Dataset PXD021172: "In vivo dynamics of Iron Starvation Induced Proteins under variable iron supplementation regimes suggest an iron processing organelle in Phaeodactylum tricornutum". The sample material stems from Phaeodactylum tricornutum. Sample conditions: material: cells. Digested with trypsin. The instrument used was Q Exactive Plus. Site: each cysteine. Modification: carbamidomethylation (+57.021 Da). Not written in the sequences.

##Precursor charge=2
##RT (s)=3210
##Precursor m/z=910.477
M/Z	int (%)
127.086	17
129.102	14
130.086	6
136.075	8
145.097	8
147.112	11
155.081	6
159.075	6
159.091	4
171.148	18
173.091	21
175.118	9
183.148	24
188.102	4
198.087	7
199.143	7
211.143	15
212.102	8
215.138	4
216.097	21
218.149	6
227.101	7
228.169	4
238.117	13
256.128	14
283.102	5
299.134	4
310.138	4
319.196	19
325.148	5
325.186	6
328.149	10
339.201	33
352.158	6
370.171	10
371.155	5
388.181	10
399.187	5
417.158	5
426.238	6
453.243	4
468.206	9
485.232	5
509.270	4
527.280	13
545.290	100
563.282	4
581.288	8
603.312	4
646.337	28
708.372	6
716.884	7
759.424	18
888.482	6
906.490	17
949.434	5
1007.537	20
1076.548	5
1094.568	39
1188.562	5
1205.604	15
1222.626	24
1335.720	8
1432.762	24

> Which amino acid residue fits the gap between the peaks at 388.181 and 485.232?
The spacing of 97.051 matches proline (P), whose residue mass is 97.053.

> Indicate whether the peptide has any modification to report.
Nope.

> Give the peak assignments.
  147.112 y1
  218.149 y2
  319.196 y3
  545.290 y5
  646.337 y6
  759.424 y7
  906.490 y8
  1007.537 y9
  1094.568 y10
  1222.626 y11
  1335.720 y12
  1432.762 y13
  716.884 y13^2+
  173.091 b2
  388.181 b4
  485.232 b5
  129.102 y1-18
  130.086 y1-17
  527.280 y5-18
  888.482 y8-18
  1076.548 y10-18
  1205.604 y11-17
  155.081 b2-18
  256.128 b3-18
  370.171 b4-18
  371.155 b4-17
  468.206 b5-17
  581.288 b6-17
  145.097 a2
  183.148 internal PL-28
  188.102 internal TN-28
  198.087 internal TN-18
  211.143 internal PL
  212.102 internal NP
  215.138 internal LT
  216.097 internal TN
  227.101 internal PE
  310.138 internal TPE-18
  325.186 internal NPL
  328.149 internal TPE
  339.201 internal PLQ
  399.187 internal PETA
  453.243 internal NPLQ

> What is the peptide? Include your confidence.
#1 ATTNPLQSTFLTPETAK (99%)

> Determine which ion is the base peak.
The peak at m/z 545.290 is y5: the last 5 residues (PETAK), charge 1+.